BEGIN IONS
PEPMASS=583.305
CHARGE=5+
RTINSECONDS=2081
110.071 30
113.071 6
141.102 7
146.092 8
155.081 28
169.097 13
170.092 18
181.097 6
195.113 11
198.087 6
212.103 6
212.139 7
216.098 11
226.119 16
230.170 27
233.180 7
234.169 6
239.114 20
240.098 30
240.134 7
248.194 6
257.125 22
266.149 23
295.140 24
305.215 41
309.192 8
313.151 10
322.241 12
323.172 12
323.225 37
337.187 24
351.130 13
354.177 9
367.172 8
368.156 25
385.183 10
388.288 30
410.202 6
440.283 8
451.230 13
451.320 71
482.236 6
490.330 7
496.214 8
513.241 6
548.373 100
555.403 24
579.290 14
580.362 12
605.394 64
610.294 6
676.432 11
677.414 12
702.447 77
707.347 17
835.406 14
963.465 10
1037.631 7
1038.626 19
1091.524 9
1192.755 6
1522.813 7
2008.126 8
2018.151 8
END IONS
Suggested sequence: GGTPPQQQQQQQQQPGASPPAAPGPK(tmtpro), probable
Modified residues: a TMTpro tag on K26
Cleavages seen: 8 of 25
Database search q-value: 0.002
Protein: Glutaminase kidney isoform, mitochondrial (Gls, P13264)
Neutral mass: 2911.489 Da
Fragment annotation: 451.32: y1, 548.37: y2, 605.39: y3, 702.45: y4, 1038.63: y8, 216.10: b3, 313.15: b4, 410.20: b5, 198.09: b3-H2O, 295.14: b4-H2O, 226.12: int(PGA), 240.13: int(PAA), 266.15: int(PPA), 323.17: int(PPQ), 337.19: int(PPAA), 354.18: int(PQQ), 385.18: int(QQQ), 451.23: int(PPQQ), 482.24: int(PQQQ), 513.24: int(QQQQ), 579.29: int(PPQQQ), 610.29: int(PQQQQ), 707.35: int(PPQQQQ), 305.22: whole tag

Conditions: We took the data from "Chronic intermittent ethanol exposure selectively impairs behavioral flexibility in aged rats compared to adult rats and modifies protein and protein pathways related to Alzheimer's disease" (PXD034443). The sample analysed here came from Rattus norvegicus. Sample conditions: material: hippocampus; time: young adult (8 weeks old at start); tmt mix: ethanol gavage and water gavage rats; fraction: 13. The proteins underwent trypsin digestion. Spectra were acquired on Q Exactive HF.